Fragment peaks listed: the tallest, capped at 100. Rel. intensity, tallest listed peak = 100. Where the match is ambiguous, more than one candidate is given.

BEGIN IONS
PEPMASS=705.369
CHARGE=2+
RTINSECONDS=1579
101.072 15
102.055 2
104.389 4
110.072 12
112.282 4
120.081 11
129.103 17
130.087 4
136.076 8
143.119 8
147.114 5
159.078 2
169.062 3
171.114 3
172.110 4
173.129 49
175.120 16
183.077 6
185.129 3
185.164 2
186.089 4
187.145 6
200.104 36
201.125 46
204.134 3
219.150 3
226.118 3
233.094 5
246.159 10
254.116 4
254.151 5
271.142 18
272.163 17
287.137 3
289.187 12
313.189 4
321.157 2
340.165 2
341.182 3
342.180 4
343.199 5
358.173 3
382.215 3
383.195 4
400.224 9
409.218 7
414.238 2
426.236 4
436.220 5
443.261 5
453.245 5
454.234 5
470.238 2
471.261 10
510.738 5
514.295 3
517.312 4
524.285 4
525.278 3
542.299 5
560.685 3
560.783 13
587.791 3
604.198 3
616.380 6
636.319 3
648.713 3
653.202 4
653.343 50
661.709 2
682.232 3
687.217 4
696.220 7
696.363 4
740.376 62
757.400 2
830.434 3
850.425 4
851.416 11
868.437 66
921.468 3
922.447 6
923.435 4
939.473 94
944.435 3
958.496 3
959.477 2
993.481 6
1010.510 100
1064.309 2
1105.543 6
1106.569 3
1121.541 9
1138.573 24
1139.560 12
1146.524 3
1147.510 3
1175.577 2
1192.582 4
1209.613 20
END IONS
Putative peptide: SLAQAAQSPFYAR
Chance of being right: 99%
Modified residues: none; Backbone bonds with an ion: 10 of 12; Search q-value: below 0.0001; Protein: Phenylacetate-coenzyme A ligase (C3Y92_12505, A0A4P6HLI3); Protein positions: 26-38; Order not fixed by the main ion series: S1-L2, P9-F10
Assignments:
  101.072 immonium Q
  120.081 immonium F
  136.076 immonium Y
  172.110 int(AQ-28)
  173.129 a2
  175.120 y1
  185.129 int(LA)
  200.104 int(AQ)
  201.125 b2
  246.159 y2
  254.151 b3-18
  271.142 int(AQA)
  272.163 b3
  287.137 int(AQS)
  313.189 int(LAQ)
  342.180 int(AQAA)
  358.173 int(AAQS)
  382.215 b4-18
  383.195 b4-17
  400.224 b4
  409.218 y3
  443.261 a5
  453.245 b5-18
  454.234 b5-17
  470.238 y8^2+
  471.261 b5
  524.285 b6-18
  525.278 b6-17
  542.299 b6
  560.783 y10-18^2+
  636.319 y5-17
  653.343 y5
  696.363 parent-18^2+
  740.376 y6
  757.400 b8
  850.425 y7-18
  851.416 y7-17
  868.437 y7
  921.468 y8-18
  922.447 y8-17
  939.473 y8
  993.481 y9-17
  1010.510 y9
  1121.541 y10-17
  1138.573 y10
  1192.582 y11-17
  1209.613 y11

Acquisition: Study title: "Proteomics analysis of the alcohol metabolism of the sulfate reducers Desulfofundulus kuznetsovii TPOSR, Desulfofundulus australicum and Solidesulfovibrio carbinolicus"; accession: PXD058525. Sample details: material: cells; genotype: wild type; treatment: electron donor: methanol; dose: 20 mM; medium: sulfate basal medium with cobalt and vitamin B12; time: mid-exponential phase. Enzyme: trypsin. MS2 spectra: HCD, acquired on Orbitrap Exploris 480.